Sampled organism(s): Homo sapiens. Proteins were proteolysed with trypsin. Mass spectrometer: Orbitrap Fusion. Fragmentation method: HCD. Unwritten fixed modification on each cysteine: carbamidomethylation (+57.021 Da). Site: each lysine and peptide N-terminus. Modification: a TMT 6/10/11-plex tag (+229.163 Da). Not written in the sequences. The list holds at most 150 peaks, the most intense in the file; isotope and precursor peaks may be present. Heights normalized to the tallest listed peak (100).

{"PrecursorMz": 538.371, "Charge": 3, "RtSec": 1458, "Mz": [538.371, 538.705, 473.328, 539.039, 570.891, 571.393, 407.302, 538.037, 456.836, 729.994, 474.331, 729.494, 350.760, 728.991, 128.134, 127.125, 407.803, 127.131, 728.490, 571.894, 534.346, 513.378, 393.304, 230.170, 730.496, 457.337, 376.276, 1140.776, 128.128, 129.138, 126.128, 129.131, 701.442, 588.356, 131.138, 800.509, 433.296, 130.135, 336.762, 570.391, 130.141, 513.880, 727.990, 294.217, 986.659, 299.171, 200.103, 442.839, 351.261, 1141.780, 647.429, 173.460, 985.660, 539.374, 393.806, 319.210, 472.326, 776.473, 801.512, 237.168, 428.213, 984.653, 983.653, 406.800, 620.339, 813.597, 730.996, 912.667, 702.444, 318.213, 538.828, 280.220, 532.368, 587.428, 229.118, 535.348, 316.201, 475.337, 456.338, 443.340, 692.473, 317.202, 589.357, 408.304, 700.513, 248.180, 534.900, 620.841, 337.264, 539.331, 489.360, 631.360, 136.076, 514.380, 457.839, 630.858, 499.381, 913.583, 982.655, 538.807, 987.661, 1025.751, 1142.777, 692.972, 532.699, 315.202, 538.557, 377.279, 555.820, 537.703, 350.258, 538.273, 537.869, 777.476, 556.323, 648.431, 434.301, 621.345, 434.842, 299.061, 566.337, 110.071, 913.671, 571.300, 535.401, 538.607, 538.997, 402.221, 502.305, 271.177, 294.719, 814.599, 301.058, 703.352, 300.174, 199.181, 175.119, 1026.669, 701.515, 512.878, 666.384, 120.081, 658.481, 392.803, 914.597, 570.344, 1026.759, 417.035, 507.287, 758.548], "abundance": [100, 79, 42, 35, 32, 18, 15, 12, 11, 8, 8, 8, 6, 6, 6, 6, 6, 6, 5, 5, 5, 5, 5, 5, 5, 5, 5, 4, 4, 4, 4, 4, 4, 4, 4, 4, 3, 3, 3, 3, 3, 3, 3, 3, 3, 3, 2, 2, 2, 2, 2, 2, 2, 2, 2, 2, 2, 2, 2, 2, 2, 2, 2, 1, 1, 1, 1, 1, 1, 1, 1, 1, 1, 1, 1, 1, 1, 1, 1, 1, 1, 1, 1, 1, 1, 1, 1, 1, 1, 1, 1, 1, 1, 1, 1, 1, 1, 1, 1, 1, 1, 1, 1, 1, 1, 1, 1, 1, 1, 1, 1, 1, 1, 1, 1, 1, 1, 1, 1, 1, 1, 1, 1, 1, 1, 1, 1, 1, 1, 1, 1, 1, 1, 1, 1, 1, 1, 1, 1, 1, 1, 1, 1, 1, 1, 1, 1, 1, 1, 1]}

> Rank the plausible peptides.
KLIVLDPK
Confidence: near certain, 99%
Other possibilities: none found

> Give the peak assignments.
538.371 parent+++
538.705 parent+++ 13C
473.328 y2
570.891 b6++
571.393 b6++ 13C
407.302 b3++
456.836 b4++
474.331 y2 13C
350.760 b2++
128.134 reporter
127.125 reporter
407.803 b3++ 13C
127.131 reporter
571.894 b6++ 13C2
513.378 b5++
230.170 tag ion
457.337 b4++ 13C
376.276 y1
1140.776 b6
128.128 reporter
129.138 reporter
126.128 reporter
129.131 reporter
701.442 y4
588.356 y3
131.138 reporter
800.509 y5
130.135 reporter
130.141 reporter
513.880 b5++ 13C
294.217 b1++
351.261 b2++ 13C
1141.780 b6 13C
801.512 y5 13C
237.168 y2++
813.597 b3
912.667 b4
702.444 y4 13C
532.368 parent-H2O+++
587.428 b1
229.118 internal-LD
475.337 y2 13C2
589.357 y3 13C
408.304 b3++ 13C2
700.513 b2
514.380 b5++ 13C2
457.839 b4++ 13C2
1025.751 b5
1142.777 b6 13C2
532.699 parent-H2O+++ 13C
377.279 y1 13C
913.671 b4 13C
294.719 b1++ 13C
814.599 b3 13C
1026.669 y7
701.515 b2 13C
570.344 y3-H2O
1026.759 b5 13C

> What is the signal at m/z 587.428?
At m/z 587.428 the ion is b1, which denotes the first residue (K), charge 1+.